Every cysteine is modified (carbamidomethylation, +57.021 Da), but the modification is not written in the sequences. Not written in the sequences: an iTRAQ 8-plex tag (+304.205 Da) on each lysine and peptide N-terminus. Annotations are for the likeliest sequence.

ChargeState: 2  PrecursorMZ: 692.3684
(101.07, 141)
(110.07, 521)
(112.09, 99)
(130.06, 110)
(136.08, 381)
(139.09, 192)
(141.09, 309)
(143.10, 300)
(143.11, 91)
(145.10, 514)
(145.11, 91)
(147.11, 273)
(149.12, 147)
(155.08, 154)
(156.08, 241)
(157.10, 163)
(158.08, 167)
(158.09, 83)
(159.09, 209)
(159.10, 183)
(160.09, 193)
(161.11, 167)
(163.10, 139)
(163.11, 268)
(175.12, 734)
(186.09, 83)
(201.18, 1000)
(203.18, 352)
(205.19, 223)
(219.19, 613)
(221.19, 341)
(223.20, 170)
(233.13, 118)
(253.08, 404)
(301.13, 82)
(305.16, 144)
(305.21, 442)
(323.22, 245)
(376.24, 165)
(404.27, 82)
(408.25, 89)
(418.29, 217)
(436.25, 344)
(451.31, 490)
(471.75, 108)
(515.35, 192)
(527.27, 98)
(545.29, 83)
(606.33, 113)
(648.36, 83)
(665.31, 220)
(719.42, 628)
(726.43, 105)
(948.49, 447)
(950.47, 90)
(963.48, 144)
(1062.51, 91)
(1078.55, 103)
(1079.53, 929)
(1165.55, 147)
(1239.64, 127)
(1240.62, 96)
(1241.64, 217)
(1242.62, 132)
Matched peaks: y1 +R = 175.12, y5 = 606.33, y6 +L = 719.42, y9 +GGD = 948.49, b1 +M = 436.25, b4 +GGD = 665.31, b7 +LGQ = 963.48, y1-17 = 158.09, y2-17 = 305.16, a1 = 408.25, imm. Q = 101.07, imm. R-17 = 112.09
Peptide: MGGDLGQVFR
Assignment confidence: 99%
Formula: C53[13C]7H98N17[15N]O17S | Precursor mass error: -4.4 ppm | Order not fixed by the main ion series: G2-D4, G6-Q7, V8-F9

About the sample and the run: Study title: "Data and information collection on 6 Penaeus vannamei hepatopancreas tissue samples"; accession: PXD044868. The sample originates from Penaeus vannamei. Sample details: material: hepatopancreas; treatment: white spot syndrome virus infection; time: 12 h post infection. The proteins were cleaved with trypsin. MS/MS acquired on Q Exactive HF.